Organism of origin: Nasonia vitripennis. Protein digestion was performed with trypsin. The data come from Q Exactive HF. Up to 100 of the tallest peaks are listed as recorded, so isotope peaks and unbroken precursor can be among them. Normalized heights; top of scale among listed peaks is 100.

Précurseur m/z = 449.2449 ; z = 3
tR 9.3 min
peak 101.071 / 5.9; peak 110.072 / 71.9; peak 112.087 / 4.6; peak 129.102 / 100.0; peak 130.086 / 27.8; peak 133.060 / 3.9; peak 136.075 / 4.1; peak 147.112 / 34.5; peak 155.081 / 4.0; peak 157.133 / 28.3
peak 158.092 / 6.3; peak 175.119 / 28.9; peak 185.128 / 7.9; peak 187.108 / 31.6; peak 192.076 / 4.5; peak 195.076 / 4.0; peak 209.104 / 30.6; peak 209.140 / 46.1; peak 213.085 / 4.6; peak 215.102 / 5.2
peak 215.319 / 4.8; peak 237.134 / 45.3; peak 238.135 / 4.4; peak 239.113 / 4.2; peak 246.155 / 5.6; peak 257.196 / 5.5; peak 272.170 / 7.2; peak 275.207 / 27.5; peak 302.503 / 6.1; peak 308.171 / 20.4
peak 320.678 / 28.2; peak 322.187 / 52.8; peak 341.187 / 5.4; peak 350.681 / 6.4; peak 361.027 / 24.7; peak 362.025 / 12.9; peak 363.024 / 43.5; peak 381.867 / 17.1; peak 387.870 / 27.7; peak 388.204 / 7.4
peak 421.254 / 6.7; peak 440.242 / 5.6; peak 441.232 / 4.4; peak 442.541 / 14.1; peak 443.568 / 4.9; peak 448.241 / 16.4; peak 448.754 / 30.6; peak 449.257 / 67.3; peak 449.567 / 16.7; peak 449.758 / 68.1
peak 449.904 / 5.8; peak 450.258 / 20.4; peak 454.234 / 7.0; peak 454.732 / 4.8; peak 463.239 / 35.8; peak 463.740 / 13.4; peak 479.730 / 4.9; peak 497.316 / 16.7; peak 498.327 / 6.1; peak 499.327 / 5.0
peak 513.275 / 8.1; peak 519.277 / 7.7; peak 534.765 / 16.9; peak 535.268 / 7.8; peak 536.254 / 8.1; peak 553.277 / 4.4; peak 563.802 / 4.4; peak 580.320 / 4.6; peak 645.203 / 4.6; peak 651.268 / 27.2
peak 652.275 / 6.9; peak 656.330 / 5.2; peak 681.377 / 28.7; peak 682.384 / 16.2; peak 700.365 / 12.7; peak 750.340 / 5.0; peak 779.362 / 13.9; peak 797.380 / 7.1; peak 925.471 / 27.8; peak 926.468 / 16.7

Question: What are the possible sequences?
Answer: LAHVPATHEDKK
P(correct): 0.99

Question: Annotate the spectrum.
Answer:
110.072	imm H
129.102	y1-H2O
130.086	y1-NH3
147.112	y1
157.133	a2
185.128	b2
187.108	y3-NH3++
257.196	y2-H2O
275.207	y2
308.171	int AHV
322.187	b3
387.870	y10+++
388.204	y10+++ 13C
421.254	b4
443.568	parent-NH3+++
454.234	y8-H2O++
454.732	y8-H2O++ 13C
463.239	y8++
463.740	y8++ 13C
519.277	y4
651.268	int PATHED
652.275	int PATHED 13C
656.330	y5
925.471	y8
926.468	y8 13C